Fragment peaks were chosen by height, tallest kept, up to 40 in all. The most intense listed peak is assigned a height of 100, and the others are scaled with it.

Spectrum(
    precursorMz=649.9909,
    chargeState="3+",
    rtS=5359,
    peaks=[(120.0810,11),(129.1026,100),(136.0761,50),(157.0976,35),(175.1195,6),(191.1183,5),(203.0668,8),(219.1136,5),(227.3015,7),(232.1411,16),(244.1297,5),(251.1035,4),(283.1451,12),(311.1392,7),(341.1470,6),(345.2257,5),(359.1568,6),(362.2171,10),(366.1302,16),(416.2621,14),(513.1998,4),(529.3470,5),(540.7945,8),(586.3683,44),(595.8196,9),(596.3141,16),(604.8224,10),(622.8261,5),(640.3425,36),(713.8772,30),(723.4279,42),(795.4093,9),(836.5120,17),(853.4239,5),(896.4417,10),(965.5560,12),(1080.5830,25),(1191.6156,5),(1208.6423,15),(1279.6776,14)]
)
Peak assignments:
ion	m/z
y1 +R	175.12
y2 +G	232.14
y3 +I	345.23
y4 +A	416.26
y5 +L	529.35
y6 +G	586.37
y7 +H	723.43
y7²⁺	362.22
y8 +L	836.51
y9 +E	965.56
y10 +D	1080.58
y10²⁺	540.79
y11 +Q	1208.64
y11²⁺	604.82
y12 +A	1279.68
y12²⁺	640.34
y13²⁺ +F	713.88
y14²⁺ +Y	795.41
y16²⁺ +SD	896.44
b2 +GV	157.10
b3 +S	244.13
b4 +D	359.16
y11-NH3	1191.62
y11-H2O²⁺	595.82
y11-NH3²⁺	596.31
b4-H2O	341.15
a2	129.10
internal FA-CO	191.12
internal SD	203.07
internal FA	219.11
internal YF-CO	283.15
internal YF	311.14
internal SDY	366.13
internal SDYF	513.20
Imm-F	120.08
Imm-Y	136.08
Candidate: GVSDYFAQDELHGLAIGR
Match probability: 0.99
Other candidates: n/a
Modified residues: none; Molecular formula: C86H130N24O28; Precursor error: +1.1 ppm; Cleavages seen: 16 of 17; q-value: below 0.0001; Peptide ends: one end was not made by the enzyme; Residues whose order the peaks leave open: G1-V2

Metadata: This sample is of Arabidopsis thaliana origin. Proteins were digested with trypsin. How were the spectra acquired? On Orbitrap Exploris 480, using HCD.